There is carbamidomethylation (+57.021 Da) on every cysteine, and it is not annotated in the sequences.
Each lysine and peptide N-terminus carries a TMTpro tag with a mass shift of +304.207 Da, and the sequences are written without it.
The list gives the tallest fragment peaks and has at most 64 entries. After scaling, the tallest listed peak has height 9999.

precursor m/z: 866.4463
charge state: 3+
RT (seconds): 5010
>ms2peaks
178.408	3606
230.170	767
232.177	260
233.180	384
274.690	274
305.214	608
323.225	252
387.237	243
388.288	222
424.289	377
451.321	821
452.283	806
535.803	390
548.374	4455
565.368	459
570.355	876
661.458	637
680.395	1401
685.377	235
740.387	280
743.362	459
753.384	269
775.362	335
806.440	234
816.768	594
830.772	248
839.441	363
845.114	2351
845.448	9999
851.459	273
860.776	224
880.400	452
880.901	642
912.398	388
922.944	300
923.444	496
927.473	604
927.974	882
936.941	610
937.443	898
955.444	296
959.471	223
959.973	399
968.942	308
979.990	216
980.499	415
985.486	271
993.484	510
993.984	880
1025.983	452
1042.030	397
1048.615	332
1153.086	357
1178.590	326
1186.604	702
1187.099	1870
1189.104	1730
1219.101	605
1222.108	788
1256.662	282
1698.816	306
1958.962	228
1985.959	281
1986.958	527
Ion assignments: y1 (451.321) | y2 (548.374) | y2 2+ (274.690) | y3 (661.458) | y6 (1048.615) | y8 (1256.662) | y9 2+ (685.377) | y14 2+ (959.471) | b1 (452.283) | b2 (565.368) | b3 (680.395) | b5 (851.459) | b6 (980.499) | y14-CH4SO 2+ (927.473) | b15-CH4SO (1985.959) | a1 (424.289) | precursor-CH4SO 3+ (845.114) | precursor-NH3 3+ (860.776) | intact tag (305.214) | y14-CH4SO 2+ isotope (927.974) | y14 2+ isotope (959.973) | b15-CH4SO isotope (1986.958)
Best candidate: FLDGNEM(+15.99)TLADCNLLPK plus a sodium ion in place of a proton (+21.982 Da), site not determined (0.90)
Protein: Chloride intracellular channel protein 4 (CLIC4, Q9Y696) | Location: 178-194 | Species: Homo sapiens | Measured neutral mass: 2596.317 Da

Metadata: The sample derives from Homo sapiens. Conditions of this sample: strain: HCT116; material: cell lysate; extract: soluble fraction after 48-58 °C heat gradient; multiplexed treatments: water control, O-acetyl-ADP-ribose, ADP-ribose, nicotinamide, NAD, AMP (1 mM each). Cleavage enzyme: trypsin. Spectra were acquired by HCD fragmentation; the instrument was Orbitrap Fusion Lumos.